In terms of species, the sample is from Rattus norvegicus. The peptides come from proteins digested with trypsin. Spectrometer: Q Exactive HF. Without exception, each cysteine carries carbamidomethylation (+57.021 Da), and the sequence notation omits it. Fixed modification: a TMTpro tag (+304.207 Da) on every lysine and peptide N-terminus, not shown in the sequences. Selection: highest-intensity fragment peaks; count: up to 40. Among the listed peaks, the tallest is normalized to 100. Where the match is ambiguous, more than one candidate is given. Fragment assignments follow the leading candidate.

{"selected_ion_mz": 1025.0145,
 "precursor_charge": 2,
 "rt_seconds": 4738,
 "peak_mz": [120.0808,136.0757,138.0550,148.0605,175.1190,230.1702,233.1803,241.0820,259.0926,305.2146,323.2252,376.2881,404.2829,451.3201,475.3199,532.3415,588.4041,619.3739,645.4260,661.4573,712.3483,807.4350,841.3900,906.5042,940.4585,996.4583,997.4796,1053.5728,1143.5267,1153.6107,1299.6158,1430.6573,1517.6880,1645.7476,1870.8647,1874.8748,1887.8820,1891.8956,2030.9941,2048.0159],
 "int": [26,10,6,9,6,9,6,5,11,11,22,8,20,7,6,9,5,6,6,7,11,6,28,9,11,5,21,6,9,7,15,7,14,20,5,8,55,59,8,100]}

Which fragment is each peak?
175.1190 -> y1 +R, 996.4583 -> y8, 1143.5267 -> y9 +F, 1299.6158 -> y11 +GV, 1430.6573 -> y12 +M, 1517.6880 -> y13 +S, 1645.7476 -> y14 +Q, 404.2829 -> b1 +V, 532.3415 -> b2 +Q, 619.3739 -> b3 +S, 807.4350 -> b5 +MG, 906.5042 -> b6 +V, 1053.5728 -> b7 +F, 376.2881 -> a1, 120.0808 -> F immonium, 305.2146 -> tag ion

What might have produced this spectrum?
VQSMGVFFCQGEVTR (99%)

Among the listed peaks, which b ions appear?
b1, b2, b3, b5, b6 and b7.

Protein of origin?
FAD-dependent oxidoreductase domain-containing protein 1 (Foxred1, A6JYJ8), residues 232 to 246.